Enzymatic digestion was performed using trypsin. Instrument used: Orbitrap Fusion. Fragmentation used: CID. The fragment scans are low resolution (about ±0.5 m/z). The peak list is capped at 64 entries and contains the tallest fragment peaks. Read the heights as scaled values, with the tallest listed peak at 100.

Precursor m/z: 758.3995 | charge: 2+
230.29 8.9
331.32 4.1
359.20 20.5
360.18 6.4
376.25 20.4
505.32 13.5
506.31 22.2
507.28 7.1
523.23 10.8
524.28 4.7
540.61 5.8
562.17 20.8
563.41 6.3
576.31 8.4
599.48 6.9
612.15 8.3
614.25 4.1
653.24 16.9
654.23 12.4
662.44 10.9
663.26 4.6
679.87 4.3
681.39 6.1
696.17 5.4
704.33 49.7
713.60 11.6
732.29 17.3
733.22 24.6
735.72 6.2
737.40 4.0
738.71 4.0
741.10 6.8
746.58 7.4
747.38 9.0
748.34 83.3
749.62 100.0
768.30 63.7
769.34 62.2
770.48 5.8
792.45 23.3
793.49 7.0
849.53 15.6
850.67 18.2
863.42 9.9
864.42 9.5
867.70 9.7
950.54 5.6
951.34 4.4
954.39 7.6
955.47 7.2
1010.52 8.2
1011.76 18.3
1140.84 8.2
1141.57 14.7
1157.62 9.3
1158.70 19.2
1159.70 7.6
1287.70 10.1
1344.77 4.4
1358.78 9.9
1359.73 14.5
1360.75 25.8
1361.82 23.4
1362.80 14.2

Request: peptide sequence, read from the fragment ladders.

The neutral mass is 1514.784 Da for the 2+ precursor at m/z 758.3995.

y series read C-terminus first; origin at water plus a proton (19.018):
y1 376.25: +357.23 = K(+229.16)
y2 505.32: +129.07 = E
y3 562.17: +56.85 = G
y4 748.34: +186.17 = W
y5 863.42: +115.08 = D
y6 1010.52: +147.10 = F
y7 1157.62: +147.10 = F
The gap from the last y ion to the whole peptide (MH+) is 358.17, which corresponds to E with the terminal +229.16

b ladder from the N-terminus, baseline proton = 1.007:
b1 359.20: +358.19 = E with the terminal +229.16
b2 506.31: +147.11 = F
b3 653.24: +146.93 = F
b4 768.30: +115.06 = D
b5 954.39: +186.09 = W
Spacing between the final b ion and MH+ minus water: 543.39 = perhaps K(+229.16) + W (order unknown)

Matched to [TMT6plex]-EFFDWGEK[TMT6plex], 1514.781 Da calc.

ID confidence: 0.99
Ions assigned: a_1 (331.32) | b_1 (359.20) | b_1 iso1 (360.18) | y_1 (376.25) | y_2 (505.32) | b_2 (506.31) | b_2 iso1 (507.28) | y_3 (562.17) | b_3 (653.24) | y_4 (748.34) | prec-H2O++ (749.62) | b_4 (768.30) | y_5 (863.42) | b_5 (954.39) | y_6 (1010.52) | y_7 (1157.62)